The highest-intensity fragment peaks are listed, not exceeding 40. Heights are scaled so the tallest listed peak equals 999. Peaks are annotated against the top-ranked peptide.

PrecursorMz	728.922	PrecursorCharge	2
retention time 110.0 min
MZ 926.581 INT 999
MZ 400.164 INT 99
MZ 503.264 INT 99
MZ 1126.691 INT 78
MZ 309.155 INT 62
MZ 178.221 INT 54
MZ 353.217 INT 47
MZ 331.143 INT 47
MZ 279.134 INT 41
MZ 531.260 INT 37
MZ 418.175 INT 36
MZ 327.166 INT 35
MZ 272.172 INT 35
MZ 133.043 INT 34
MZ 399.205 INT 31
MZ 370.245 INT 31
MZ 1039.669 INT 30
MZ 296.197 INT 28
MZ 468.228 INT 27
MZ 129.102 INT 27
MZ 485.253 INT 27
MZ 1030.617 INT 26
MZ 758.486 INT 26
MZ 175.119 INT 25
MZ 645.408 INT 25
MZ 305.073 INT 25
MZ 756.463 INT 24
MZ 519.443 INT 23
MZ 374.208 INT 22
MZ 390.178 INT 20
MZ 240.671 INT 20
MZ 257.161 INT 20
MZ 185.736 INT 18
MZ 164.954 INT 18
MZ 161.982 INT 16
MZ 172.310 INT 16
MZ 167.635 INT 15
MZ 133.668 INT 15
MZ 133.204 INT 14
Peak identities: imm. C(cam) 133.043 | y1 175.119 | y2 272.172 | b3 331.143 | a4 390.178 | b4-H2O 400.164 | b4 418.175 | a5 503.264 | b5 531.260 | y5 645.408 | y6 758.486 | y8 926.581 | y9 1039.669 | y10 1126.691
Assignment: LGC(+57.02)SIPAILFLPR
Conf.: 0.99
Calculated monoisotopic mass: 1455.8272 Da
Explained intensity: 70%
Backbone bonds with an ion: 7 of 12
Observed mass: 1455.829 Da
Termini: one end was not made by the enzyme
Order not fixed by the main ion series: L1-C3, P6-A7, L9-L11

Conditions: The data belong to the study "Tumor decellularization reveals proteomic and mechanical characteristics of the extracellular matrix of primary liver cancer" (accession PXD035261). Derived from Homo sapiens. The study characterizes the extracellular matrix of primary liver cancers (hepatocellular carcinoma and cholangiocarcinoma) by decellularizing tumor and adjacent liver tissue and profiling the matrix proteome, alongside mechanical testing. Tumor and adjacent non-tumor matrix scaffolds from patients were analyzed by label-free proteomics, some with repeat injections. Proteolysis: trypsin. Fragment spectra were generated by HCD and measured on Orbitrap Fusion Lumos.